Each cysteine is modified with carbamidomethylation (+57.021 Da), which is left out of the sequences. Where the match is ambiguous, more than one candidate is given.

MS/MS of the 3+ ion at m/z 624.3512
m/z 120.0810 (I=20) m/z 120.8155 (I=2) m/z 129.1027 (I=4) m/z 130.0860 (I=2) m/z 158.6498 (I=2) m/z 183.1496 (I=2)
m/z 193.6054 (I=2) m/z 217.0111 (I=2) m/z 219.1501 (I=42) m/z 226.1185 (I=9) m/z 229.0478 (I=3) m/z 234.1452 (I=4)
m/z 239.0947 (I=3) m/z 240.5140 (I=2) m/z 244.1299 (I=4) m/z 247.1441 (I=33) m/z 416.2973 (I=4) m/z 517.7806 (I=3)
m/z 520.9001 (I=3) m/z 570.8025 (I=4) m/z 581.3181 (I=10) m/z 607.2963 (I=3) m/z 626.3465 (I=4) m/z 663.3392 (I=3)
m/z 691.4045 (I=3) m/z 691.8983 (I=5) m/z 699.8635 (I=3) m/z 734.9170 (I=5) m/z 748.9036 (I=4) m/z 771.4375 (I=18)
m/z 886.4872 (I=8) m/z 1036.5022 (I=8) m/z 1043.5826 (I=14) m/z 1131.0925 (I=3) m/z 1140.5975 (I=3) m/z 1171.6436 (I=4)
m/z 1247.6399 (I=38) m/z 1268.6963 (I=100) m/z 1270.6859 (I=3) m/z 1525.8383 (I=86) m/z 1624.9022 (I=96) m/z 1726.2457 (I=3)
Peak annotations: 1268.70 y(11), 1624.90 y(15), 1525.84 y(14), 219.15 a(2), 247.14 b(2), 120.08 imm. F, 771.44 y(6), 1043.58 y(9), 226.12 int PQ, 886.49 y(16)^2, 734.92 y(13)^2, 626.35 y(11)-NH3^2, 416.30 y(3), 1171.64 y(10), 129.10 y(1)-H2O, 244.13 int VGS, 130.09 y(1)-NH3
Rank 1: VFVGSLPQGSKPEELRK
Confidence in the match: 0.99
Modifications: none
Formula: C84H139N23O25
Calculated monoisotopic mass: 1870.0312 Da
Mass error: +0.3 ppm
Matched intensity: 79%
Backbone bonds with an ion: 9 of 16
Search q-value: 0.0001
Neutral mass: 1870.032 Da
Residues whose order the peaks leave open: S5-L6, G9-K11, P12-E14, L15-K17

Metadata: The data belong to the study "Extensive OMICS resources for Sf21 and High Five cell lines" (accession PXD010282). Species in the dataset: Spodoptera frugiperda and Trichoplusia ni. Sample details: strain: High Five; material: cells; extract: tryptic peptides, high pH reversed-phase prefractionated; method: MaxQuant Andromeda peak list, HCD FTMS. Proteins were cut into peptides with trypsin. Fragments with a clear isotope pattern were recalculated as singly charged ions.